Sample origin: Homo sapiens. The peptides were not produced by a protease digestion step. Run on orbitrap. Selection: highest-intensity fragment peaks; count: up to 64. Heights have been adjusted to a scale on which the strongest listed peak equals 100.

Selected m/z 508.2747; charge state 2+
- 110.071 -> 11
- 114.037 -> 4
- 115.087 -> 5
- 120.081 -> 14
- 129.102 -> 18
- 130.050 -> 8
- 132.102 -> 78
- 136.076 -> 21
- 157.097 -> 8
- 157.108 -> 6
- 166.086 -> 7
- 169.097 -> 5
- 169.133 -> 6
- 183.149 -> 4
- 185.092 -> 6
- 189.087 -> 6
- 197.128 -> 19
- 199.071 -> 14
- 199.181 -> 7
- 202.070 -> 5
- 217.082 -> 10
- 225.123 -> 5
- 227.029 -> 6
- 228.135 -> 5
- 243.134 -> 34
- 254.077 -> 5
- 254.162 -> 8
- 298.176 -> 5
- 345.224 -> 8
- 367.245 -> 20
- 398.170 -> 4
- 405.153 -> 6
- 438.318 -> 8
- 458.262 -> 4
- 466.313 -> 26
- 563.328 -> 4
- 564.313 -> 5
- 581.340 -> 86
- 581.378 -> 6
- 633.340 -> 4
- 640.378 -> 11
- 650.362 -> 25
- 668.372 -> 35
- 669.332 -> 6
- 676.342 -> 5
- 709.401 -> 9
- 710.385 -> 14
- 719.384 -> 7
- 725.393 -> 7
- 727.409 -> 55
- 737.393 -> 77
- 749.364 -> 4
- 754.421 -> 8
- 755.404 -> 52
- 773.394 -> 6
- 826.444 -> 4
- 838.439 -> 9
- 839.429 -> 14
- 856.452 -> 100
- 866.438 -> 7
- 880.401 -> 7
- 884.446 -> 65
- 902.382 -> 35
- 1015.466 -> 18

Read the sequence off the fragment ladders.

The 2+ precursor at m/z 508.2747 corresponds to a neutral mass of 1014.535 Da.

b series (read from the N-terminus; start 1.007, a proton):
b2 254.162: +253.155 = perhaps P + R (order unknown)
b3 367.245: +113.083 = L/I
b4 466.313: +99.068 = V
b5 581.340: +115.027 = D
b6 668.372: +87.032 = S
b7 755.404: +87.032 = S
b8 884.446: +129.042 = E
The gap from the last b ion to the whole peptide (MH+, less water) is 113.09, which corresponds to L/I

Putting the steps together: [253.155]LVDSSEL. This is not a full sequence. L stands for leucine or isoleucine, which have the same mass.

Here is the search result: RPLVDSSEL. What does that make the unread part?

253.155 Da is RP, whose residues add up to 253.154.
Total: 1014.535 Da calculated, 1014.535 Da from the precursor.

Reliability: 99%
Peak labels: {"a8": 856.45, "b5": 581.34, "y1": 132.10, "b7-H2O": 737.39, "b8": 884.45, "a7": 727.41, "b7": 755.40, "b6": 668.37, "y2-H2O": 243.13, "b4": 466.31, "b6-H2O": 650.36, "b3": 367.25, "int. SE-H2O": 199.07, "a6": 640.38, "int. SE": 217.08, "a4": 438.32, "b2": 254.16, "b8-H2O": 866.44, "int. SE-CO": 189.09, "b5-NH3": 564.31, "b5-H2O": 563.33}